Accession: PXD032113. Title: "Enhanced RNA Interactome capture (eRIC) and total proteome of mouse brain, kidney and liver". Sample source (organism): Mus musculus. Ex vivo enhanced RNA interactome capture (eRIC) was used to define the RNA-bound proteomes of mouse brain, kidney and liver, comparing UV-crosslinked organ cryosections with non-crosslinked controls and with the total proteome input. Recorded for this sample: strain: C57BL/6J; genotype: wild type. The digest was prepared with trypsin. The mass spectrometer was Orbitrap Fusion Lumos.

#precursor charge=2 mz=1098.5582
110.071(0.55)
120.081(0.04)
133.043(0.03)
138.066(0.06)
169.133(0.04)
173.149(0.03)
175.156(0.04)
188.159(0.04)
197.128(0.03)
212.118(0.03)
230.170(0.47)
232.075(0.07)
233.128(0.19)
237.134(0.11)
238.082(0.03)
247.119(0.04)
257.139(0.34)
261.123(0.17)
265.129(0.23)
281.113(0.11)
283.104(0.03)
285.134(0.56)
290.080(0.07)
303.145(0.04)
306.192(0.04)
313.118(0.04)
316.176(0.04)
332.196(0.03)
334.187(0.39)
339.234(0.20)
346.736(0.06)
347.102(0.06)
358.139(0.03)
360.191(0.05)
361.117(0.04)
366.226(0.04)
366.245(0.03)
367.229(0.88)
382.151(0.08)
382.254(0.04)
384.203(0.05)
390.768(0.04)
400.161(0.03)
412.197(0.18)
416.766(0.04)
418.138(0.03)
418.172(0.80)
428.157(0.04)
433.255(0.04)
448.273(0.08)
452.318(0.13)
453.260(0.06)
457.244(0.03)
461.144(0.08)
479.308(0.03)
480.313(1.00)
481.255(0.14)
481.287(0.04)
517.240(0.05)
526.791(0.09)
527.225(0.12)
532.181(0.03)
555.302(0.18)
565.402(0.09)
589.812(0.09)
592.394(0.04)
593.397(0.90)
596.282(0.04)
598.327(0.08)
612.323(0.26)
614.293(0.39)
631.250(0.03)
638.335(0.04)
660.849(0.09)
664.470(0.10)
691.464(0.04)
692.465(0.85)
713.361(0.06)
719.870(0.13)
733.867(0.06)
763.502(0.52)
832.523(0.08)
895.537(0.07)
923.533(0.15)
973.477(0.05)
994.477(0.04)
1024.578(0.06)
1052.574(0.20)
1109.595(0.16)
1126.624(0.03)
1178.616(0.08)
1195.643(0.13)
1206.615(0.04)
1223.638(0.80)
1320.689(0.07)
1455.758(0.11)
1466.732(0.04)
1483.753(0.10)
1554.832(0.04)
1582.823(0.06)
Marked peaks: Imm-H 110.071 | Imm-F 120.081 | Imm-C(cam) 133.043 | internal-VP-CO 169.133 | internal-VP 197.128 | whole tag 230.170 | internal-AC(cam) 232.075 | internal-PY-CO 233.128 | internal-VH 237.134 | internal-HF-CO 257.139 | internal-PY 261.123 | y2 281.113 | internal-HF 285.134 | internal-C(cam)E 290.080 | internal-PVH 334.187 | a1 339.234 | internal-C(cam)EG 347.102 | internal-PYV 360.191 | internal-AC(cam)E 361.117 | b1 367.229 | internal-VHF 384.203 | y3-H2O 400.161 | internal-AC(cam)EG 418.138 | y3 418.172 | internal-VPVH 433.255 | a2 452.318 | internal-PYVP 457.244 | internal-C(cam)EGN 461.144 | b2 480.313 | internal-PVHF 481.255 | y4 517.240 | b8²⁺ 555.302 | a3 565.402 | b3 593.397 | y5-H2O 596.282 | b9²⁺ 612.323 | y5 614.293 | b10²⁺ 660.849 | a4 664.470 | b4 692.465 | y6 713.361 | b11-NH3²⁺ 733.867 | b5 763.502 | a6 895.537 | b6 923.533 | y8 973.477 | a7 1024.578 | b7 1052.574 | b8 1109.595 | a9 1195.643 | b9-NH3 1206.615 | b9 1223.638 | b10 1320.689 | a11 1455.758 | b11-NH3 1466.732 | b11 1483.753 | a12 1554.832 | b12 1582.823
Call: (tmt)-HIIVAC(cam)EGNPYVPVHFD, probability 99%
PTMs: a TMT 6/10/11-plex tag on the N-terminus and carbamidomethylation on C6
Precursor mass error: -0.8 ppm
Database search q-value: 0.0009